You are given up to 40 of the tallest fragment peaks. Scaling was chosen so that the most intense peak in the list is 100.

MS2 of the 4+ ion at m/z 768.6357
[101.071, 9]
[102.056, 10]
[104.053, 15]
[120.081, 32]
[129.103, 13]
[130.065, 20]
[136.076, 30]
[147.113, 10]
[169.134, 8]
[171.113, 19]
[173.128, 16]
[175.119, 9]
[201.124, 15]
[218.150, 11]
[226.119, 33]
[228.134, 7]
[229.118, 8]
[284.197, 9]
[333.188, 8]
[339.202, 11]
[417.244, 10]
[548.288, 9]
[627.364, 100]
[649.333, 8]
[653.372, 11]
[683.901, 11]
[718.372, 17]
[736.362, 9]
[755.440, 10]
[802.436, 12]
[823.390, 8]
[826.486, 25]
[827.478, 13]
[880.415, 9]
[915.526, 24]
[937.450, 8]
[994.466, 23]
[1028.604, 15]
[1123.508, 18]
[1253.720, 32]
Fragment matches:
GAP internal 226.12
imm(F) 120.08
imm(Y) 136.08
b9 826.49
y11 994.47
y12 1123.51
y2-NH3 201.12
imm(M) 104.05
y1-H2O 129.10
y2 218.15
y1 147.11
imm(E) 102.06
y4 417.24
b8 755.44
y7 736.36
y5 548.29
y9 880.42
imm(Q) 101.07
LIG internal 284.20
y6 649.33
y10 937.45
a2 169.13
y8 823.39
Proposed peptide: VPLIGFAGAPWTLMTYMVEGGGSSTMAQAK
Certainty: strong, 90%
Elemental formula: C138H215N33O40S3
Intensity explained: 50%
From protein: Uroporphyrinogen decarboxylase (UROD, P06132)
Position in protein: 149-178
Neutral mass: 3070.514 Da
Order not shown by the fragments: V1-G8, P10-V18, A27-Q28

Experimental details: Taxon: Homo sapiens. Proteins were cut into peptides with trypsin. Ion dissociation was performed by HCD.